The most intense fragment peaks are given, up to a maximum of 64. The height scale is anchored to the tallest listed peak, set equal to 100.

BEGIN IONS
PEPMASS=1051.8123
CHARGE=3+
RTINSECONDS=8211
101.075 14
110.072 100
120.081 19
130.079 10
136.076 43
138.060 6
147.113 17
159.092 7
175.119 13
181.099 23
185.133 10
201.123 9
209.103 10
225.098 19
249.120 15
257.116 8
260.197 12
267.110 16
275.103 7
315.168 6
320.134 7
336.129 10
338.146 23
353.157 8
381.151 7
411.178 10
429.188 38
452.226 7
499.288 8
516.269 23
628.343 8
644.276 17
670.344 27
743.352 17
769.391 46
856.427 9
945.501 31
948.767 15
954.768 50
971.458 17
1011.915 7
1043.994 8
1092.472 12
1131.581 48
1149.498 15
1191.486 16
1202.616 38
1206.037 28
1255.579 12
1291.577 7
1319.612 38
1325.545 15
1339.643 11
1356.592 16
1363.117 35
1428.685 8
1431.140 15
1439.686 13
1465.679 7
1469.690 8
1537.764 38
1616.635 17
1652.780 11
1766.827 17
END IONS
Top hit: YQHSGAVLDC(mmts)AFYDPTHAWSGGLDQQLK (prob. 99%)
PTMs: methylthio (MMTS) blocking on C10 | Chemical formula: C140H201N37O43S2 | Calculated monoisotopic mass: 3152.4120 Da | Share of listed intensity explained: 70% | Cleavages seen: 16 of 27 | Measured neutral mass: 3152.415 Da | Order not fixed by the main ion series: Y1-Q2, G5-A6, C10-A11, F12-Y13, P15-T16, S20-Q26
Matched peaks:
| m/z | ion |
|---|---|
| 110.072 | imm(H) |
| 120.081 | imm(F) |
| 136.076 | imm(Y) |
| 147.113 | y1 |
| 159.092 | imm(W) |
| 209.103 | internal-HA |
| 225.098 | internal-HS |
| 260.197 | y2 |
| 275.103 | b2-17 |
| 315.168 | internal-SGAV |
| 353.157 | internal-QHS |
| 411.178 | b3-18 |
| 429.188 | b3 |
| 499.288 | y4-17 |
| 644.276 | b6 |
| 670.344 | y12^2 |
| 743.352 | b7 |
| 769.391 | y14^2 |
| 856.427 | b8 |
| 945.501 | y9 |
| 954.768 | y26^3 |
| 971.458 | b9 |
| 1011.915 | b18^2 |
| 1131.581 | y10 |
| 1149.498 | y20^2 |
| 1191.486 | b11 |
| 1202.616 | y11 |
| 1206.037 | y21^2 |
| 1255.579 | y22^2 |
| 1319.612 | y24^2 |
| 1363.117 | y25^2 |
| 1537.764 | y14 |
| 1616.635 | b14 |
| 1652.780 | y15 |

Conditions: The origin of the sample is Gallus gallus. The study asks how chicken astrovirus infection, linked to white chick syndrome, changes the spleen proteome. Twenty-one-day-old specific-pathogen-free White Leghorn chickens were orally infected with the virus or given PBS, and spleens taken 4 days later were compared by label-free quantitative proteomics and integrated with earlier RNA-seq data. Recorded for this sample: strain: specific-pathogen-free White Leghorn; material: spleen; time: 4 days post-infection. Proteins were proteolysed with trypsin. The experiment used Q Exactive as its mass spectrometer.